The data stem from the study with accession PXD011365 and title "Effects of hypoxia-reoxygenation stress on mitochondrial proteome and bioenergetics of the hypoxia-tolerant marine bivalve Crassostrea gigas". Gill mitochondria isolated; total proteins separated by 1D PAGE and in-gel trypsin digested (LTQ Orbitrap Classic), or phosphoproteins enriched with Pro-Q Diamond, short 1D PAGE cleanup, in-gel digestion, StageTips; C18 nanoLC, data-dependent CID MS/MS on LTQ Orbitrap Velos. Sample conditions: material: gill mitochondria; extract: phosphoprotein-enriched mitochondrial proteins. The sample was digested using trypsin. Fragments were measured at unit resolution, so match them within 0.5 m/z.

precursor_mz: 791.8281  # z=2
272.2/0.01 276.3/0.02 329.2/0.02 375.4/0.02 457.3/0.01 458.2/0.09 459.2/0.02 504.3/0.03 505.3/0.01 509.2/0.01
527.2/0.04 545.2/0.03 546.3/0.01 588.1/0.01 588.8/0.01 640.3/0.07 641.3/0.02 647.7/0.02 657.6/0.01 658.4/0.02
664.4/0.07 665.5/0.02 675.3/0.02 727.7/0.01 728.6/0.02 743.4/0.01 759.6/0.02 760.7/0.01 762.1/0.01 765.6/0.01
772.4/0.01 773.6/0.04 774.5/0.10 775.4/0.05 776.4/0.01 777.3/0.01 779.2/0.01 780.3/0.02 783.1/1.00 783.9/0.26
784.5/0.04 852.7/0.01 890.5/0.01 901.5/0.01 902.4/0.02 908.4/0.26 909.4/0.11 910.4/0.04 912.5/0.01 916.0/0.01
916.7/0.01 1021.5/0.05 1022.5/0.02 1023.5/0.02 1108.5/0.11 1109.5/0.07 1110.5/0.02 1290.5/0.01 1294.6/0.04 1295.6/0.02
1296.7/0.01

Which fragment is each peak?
{"276.3": "y2+", "375.4": "y3+", "458.2": "b4-NH3+", "459.2": "b4-NH3+ iso1", "504.3": "y4+", "505.3": "y4+ iso1", "545.2": "b5-NH3+", "546.3": "b5-NH3+ iso1", "658.4": "b6-NH3+", "664.4": "y5+", "665.5": "y5+ iso1", "675.3": "b6+", "783.1": "precursor-H2O++", "908.4": "y7+", "909.4": "y7+ iso1", "1021.5": "y8+", "1022.5": "y8+ iso1", "1108.5": "y9+", "1109.5": "y9+ iso1", "1294.6": "y11+", "1295.6": "y11+ iso1"}

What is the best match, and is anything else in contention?
QC(+57.02)GESIDEC(+57.02)EVTR, 99%

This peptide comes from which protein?
CUB domain-containing protein (A0A8W8KBQ7), residues 190 to 202 (other genes whose proteins hold it: 2).